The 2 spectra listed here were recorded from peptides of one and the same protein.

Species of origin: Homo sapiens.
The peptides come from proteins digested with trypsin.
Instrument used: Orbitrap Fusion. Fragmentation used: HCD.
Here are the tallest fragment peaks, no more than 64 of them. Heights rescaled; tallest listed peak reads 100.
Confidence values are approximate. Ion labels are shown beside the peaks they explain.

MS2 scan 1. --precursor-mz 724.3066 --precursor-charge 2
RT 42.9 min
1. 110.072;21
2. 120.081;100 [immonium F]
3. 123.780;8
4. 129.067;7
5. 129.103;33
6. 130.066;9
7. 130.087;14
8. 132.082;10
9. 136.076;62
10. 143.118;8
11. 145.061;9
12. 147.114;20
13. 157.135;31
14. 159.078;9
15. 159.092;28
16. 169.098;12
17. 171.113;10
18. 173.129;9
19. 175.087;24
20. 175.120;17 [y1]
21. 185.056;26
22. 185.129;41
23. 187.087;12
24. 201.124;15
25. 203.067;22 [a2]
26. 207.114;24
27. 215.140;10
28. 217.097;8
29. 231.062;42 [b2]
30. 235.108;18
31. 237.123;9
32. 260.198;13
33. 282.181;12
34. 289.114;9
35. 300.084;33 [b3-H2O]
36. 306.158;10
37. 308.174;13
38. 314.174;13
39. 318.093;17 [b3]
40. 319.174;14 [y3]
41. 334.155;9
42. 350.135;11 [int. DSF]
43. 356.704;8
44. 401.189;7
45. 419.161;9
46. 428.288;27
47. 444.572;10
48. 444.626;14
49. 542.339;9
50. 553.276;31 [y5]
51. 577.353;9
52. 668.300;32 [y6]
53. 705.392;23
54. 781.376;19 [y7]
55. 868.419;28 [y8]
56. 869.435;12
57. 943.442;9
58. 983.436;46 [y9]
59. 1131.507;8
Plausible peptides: {"DDSFDSLDSFGSR": "99%"}

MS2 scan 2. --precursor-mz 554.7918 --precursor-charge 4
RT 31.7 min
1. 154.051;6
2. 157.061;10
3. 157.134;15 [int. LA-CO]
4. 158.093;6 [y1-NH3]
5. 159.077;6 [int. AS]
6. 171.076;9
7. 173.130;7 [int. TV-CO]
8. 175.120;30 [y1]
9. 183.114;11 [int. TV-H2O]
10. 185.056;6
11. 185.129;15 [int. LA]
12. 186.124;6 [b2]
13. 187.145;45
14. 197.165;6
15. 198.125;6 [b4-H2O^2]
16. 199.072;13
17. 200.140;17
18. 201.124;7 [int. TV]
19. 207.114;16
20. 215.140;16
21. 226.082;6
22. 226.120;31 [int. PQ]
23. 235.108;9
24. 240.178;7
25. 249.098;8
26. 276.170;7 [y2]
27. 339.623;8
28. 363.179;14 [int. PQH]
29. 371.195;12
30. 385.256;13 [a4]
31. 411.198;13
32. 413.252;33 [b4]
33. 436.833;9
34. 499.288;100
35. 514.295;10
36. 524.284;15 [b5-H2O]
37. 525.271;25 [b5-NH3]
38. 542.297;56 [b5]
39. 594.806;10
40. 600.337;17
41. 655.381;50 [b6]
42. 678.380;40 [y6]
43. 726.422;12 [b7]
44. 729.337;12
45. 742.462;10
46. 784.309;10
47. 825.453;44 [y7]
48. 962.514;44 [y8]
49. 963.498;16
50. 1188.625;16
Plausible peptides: {"KGNIELASSEPQHFTTTVTR": "99%"}

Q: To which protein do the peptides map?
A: LIM and calponin homology domains-containing protein 1 (LIMCH1, Q9UPQ0).

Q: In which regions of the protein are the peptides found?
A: DDSFDSLDSFGSR (199-211), KGNIELASSEPQHFTTTVTR (649-668).

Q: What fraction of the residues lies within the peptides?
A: Covered residues: 33/1083 (3%).